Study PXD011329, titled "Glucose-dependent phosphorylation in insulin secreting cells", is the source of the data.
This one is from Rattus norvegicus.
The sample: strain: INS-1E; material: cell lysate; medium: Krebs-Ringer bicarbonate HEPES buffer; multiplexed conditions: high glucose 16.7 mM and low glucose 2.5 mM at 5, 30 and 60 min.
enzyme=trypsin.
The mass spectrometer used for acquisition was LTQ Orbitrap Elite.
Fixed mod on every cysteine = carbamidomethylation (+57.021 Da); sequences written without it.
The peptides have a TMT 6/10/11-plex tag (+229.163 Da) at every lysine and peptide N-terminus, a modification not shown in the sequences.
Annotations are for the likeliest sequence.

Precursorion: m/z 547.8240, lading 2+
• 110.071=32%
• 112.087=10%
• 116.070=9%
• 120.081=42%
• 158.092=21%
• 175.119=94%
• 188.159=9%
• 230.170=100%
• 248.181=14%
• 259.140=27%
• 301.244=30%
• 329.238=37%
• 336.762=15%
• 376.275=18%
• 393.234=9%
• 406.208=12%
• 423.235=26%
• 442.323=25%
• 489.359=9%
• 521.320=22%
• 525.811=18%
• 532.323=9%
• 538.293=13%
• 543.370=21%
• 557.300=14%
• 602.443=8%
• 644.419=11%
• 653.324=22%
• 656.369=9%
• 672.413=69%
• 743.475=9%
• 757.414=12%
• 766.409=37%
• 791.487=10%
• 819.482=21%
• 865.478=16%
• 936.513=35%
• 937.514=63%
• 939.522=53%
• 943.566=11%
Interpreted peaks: 175.12 -> y1 +R | 423.24 -> y3 +FT | 653.32 -> y5 +TE | 766.41 -> y6 +L | 329.24 -> b1 +V | 442.32 -> b2 +L | 543.37 -> b3 +T | 672.41 -> b4 +E | 819.48 -> b5 +F | 158.09 -> y1-NH3 | 259.14 -> y2-NH3 | 406.21 -> y3-NH3 | 301.24 -> a1 | 644.42 -> a4 | 791.49 -> a5 | 112.09 -> imm. R-NH3 | 120.08 -> imm. F | 230.17 -> cleaved tag
Proposed sequence: VLTEFTR
Conf.: secure, 99%
Alternatives: n/a
Modified residues: only the fixed ones | Chemical formula: C47[13C]4H84N11[15N]O14 | Precursor mass error: -0.0 ppm | Explained intensity: 60% | Bonds covered: 6 of 6 | Neutral mass: 1093.633 Da | Residues whose order the peaks leave open: none